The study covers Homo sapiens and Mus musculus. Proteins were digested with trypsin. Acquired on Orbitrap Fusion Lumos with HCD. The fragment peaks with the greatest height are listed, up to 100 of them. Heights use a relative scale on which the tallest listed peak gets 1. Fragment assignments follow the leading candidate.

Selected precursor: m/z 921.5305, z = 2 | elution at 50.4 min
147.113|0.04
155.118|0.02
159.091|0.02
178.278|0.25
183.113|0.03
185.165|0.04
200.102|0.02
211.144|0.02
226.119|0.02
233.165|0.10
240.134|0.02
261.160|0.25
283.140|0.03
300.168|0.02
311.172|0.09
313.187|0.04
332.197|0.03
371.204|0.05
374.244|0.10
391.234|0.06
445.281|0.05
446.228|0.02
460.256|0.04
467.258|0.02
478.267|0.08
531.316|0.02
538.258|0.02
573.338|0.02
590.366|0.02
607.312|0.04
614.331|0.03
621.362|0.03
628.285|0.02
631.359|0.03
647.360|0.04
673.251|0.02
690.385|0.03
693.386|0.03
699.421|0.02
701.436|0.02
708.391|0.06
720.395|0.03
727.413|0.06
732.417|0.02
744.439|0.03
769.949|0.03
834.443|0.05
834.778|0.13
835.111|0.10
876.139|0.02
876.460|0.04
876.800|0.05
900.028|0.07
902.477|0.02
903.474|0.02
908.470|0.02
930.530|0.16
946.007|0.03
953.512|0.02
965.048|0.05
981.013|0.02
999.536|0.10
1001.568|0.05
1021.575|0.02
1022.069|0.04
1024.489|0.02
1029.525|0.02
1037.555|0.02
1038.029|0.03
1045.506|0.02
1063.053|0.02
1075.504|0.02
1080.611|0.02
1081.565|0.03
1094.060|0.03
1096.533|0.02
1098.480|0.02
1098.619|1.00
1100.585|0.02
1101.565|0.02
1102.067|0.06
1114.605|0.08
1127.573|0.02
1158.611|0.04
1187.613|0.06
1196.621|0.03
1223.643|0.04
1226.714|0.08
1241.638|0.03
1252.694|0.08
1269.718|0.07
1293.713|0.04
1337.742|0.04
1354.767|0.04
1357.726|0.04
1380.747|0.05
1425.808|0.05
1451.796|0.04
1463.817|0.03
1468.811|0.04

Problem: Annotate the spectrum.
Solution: y1+ +K at 147.113; y3+ +PF at 391.234; y4+ +S at 478.267; y5+ +E at 607.312; y6+ +L at 720.395; y8+ +PL at 930.530; y9+ +A at 1001.568; y10+ +P at 1098.619; y11+ +K(carb) at 1269.718; y13+ +AQ at 1468.811; b2+ +IF at 261.160; b3+ +L at 374.244; b4+ +A at 445.281; b5+ +Q at 573.338; b6+ +K(carb) at 744.439; y4-H2O+ at 460.256; y10-H2O+ at 1080.611; y11-NH3+ at 1252.694; y12-NH3+ at 1380.747; y12-H2O++ at 690.385; y13-NH3+ at 1451.796; b6-NH3+ at 727.413; a2+ at 233.165; internal AQ at 200.102; internal PL at 211.144; internal QK(carb) at 300.168; internal LAQ at 313.187; internal FLA at 332.197; internal AQK(carb) at 371.204; internal PAPLLE at 621.362

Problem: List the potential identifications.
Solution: IFLAQK(carb)PAPLLESPFK (confidence 90%)

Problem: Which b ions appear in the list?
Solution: b2, b3, b4, b5 and b6.

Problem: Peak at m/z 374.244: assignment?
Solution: m/z 374.244 represents b3+, namely the first 3 residues (IFL), charge 1+.